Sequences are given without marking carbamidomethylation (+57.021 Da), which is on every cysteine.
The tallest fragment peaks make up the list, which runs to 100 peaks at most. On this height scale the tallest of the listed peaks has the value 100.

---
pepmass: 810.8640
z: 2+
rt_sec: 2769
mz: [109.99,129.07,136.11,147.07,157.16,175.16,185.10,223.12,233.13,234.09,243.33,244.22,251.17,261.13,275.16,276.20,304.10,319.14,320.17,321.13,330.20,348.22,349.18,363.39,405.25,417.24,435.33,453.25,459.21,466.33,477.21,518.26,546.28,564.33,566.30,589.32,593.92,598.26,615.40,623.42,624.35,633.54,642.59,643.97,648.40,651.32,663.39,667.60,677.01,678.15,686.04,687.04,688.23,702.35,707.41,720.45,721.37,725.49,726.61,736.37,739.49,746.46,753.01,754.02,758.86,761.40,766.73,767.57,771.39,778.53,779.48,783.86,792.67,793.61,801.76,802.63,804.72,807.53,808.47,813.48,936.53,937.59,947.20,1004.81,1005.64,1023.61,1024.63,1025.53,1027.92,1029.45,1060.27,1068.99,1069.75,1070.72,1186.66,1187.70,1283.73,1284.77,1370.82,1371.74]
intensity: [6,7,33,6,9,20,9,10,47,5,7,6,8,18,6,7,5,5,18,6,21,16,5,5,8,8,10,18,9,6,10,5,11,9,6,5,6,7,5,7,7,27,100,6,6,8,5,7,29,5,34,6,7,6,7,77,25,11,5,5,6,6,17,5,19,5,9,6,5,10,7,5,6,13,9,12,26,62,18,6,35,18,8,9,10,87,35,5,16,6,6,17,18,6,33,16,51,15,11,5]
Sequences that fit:
  YSSPYSESPGIYDR	very high, 99%
Modified residues: none | Elemental formula: C72H101N17O26 | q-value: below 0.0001 | From protein: Reactive oxygen species modulator 1 (TGME49_316140, A0A125YU08) | Position in protein: 108-121 | Organism: Toxoplasma gondii | Measured neutral mass: 1619.713 Da | Stretches of unproven order: Y1-S2, Y12-D13
Marked peaks:
y1-H2O 157.16
y1 175.16
a2 223.12
b2-H2O 233.13
b2 251.17
b3-H2O 320.17
b4-H2O 417.24
b4 435.33
y3 453.25
y4 566.30
y10^2+ 593.92
b5 598.26
y5 623.42
y11-H2O^2+ 633.54
y11^2+ 642.59
y12-H2O^2+ 677.01
y12^2+ 686.04
y6 720.45
y6 isotope 721.37
parent-H2O^2+ 801.76
y7 807.53
y7 isotope 808.47
y8 936.53
y8 isotope 937.59
y9-H2O 1005.64
y9 1023.61
y9 isotope 1024.63
y10 1186.66
y10 isotope 1187.70
y11 1283.73
y11 isotope 1284.77
y12 1370.82
y12 isotope 1371.74

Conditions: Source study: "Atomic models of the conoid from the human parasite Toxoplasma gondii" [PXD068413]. The sample material stems from Toxoplasma gondii. Peptides were produced with trypsin as the protease. The mass spectrometer was Orbitrap Eclipse. Fragment m/z values are accurate only to about 0.5.